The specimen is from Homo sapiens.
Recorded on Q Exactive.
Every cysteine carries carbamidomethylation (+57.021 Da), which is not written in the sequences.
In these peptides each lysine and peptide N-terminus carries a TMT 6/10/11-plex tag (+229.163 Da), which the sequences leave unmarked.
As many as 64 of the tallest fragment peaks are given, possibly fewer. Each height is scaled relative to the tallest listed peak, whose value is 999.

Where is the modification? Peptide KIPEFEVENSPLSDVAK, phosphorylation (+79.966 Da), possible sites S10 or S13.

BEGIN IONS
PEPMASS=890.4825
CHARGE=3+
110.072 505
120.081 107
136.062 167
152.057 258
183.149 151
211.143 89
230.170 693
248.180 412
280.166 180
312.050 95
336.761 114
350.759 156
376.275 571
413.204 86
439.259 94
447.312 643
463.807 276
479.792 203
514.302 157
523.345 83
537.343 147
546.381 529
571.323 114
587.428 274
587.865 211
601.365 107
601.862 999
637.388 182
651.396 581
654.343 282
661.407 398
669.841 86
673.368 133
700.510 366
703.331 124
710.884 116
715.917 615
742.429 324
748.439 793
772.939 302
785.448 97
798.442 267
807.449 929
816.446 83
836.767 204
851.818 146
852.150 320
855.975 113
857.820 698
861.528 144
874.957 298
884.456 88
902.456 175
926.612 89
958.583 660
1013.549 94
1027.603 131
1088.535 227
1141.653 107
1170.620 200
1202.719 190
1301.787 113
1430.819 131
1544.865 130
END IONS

It is S10, and not S13, that fits y7^2+ at 479.792, y5 at 748.439 and y7 at 958.583. Localized to S10: KIPEFEVENS[+79.9663]PLSDVAK.

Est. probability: 0.99
Labelled peaks: 601.862 b6^2+ | 807.449 b10-98^2+ | 748.439 y5 | 857.820 parent-98^3+ | 230.170 tag ion | 958.583 y7 | 447.312 y2 | 715.917 b8^2+ | 651.396 b7^2+ | 376.275 y1 | 546.381 y3 | 661.407 y4 | 700.510 b2 | 772.939 b9^2+ | 463.807 b4^2+ | 587.428 b1 | 479.792 y7^2+ | 1202.719 b6 | 514.302 y8-98^2+ | 350.759 b2^2+ | 183.149 internal IP-28 | 537.343 b5^2+ | 861.528 y6 | 1430.819 b8 | 1027.603 y8-98 | 1544.865 b9 | 571.323 y9-98^2+ | 1301.787 b7 | 855.975 b11-98^2+ | 120.081 imm(F) | 1013.549 b14-98^2+ | 211.143 internal IP | 926.612 b4 | 413.204 internal PLSD